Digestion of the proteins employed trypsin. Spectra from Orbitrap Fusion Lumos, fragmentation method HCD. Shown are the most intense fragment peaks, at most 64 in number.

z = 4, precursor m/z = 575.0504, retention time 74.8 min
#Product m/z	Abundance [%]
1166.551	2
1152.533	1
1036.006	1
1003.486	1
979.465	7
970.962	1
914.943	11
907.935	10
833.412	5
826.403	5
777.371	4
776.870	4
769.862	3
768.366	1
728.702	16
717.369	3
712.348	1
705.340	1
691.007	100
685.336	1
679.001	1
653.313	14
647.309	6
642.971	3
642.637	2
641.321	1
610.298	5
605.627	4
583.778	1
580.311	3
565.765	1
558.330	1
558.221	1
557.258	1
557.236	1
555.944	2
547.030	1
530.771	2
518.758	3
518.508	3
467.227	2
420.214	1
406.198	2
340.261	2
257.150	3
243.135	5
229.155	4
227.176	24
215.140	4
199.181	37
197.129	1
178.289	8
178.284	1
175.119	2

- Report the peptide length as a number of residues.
  A total of 17 residues.

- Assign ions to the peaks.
  175.119 y1 +R | 467.227 y3 +YE | 580.311 y4 +L | 717.369 y5 +H | 1003.486 y7 +E[Methyl]E[Methyl] | 1166.551 y8 +Y | 583.778 y8++ | 712.348 y10++ +EK | 776.870 y11++ +E | 833.412 y12++ +L | 555.944 y12+++ | 914.943 y13++ +Y | 610.298 y13+++ | 979.465 y14++ +E | 653.313 y14+++ | 1036.006 y15++ +L | 691.007 y15+++ | 518.508 y15++++ | 728.702 y16+++ +L | 227.176 b2 +LL | 340.261 b3 +L | 199.181 a2 | 215.140 internal-LE-CO | 243.135 internal-LE | 406.198 internal-LEY | 518.758 y15++++ iso1 | 777.371 y11++ iso1

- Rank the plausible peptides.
  LLLEYLEEKYE[Methyl]E[Methyl]HLYER (prob. 85%)